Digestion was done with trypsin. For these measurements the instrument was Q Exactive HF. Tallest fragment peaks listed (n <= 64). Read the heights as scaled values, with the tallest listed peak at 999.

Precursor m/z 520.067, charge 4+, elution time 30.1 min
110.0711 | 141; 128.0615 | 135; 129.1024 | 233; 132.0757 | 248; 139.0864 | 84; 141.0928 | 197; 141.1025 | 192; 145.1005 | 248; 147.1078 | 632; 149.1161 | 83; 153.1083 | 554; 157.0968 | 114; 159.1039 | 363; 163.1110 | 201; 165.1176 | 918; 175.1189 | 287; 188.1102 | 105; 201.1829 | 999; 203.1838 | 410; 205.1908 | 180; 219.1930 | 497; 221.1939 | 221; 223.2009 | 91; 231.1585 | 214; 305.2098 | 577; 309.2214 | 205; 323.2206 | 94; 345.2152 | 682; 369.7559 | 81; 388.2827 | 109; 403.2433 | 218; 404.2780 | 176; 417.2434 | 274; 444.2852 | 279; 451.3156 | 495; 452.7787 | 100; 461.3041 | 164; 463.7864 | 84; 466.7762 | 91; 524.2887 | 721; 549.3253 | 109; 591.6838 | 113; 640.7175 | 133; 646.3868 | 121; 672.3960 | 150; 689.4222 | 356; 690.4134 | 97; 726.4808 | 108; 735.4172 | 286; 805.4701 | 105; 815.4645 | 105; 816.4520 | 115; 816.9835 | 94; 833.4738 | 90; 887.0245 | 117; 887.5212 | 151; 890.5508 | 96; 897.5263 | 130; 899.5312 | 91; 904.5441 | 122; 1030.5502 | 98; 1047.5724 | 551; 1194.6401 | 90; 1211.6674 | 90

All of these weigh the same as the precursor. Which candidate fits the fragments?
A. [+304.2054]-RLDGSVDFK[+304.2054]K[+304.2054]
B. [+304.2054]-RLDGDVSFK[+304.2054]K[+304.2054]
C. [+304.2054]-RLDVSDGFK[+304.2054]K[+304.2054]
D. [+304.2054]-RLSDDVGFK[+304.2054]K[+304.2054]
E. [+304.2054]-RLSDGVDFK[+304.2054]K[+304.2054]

[+304.2054]-RLDGSVDFK[+304.2054]K[+304.2054], option A. Per candidate, the matched b and y ions number 10 for A, 7 for B, 7 for C, 5 for D and 8 for E.

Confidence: 99%
Ions assigned:
b1^2 231.1585
tag ion 305.2098
b3^2 345.2152
b5^2 417.2434
y1 451.3156
b6^2 466.7762
b7^2 524.2887
b3-NH3 672.3960
b3 689.4222
b5-H2O 815.4645
b5-NH3 816.4520
b5 833.4738
b7-NH3 1030.5502
b7 1047.5724
b8 1194.6401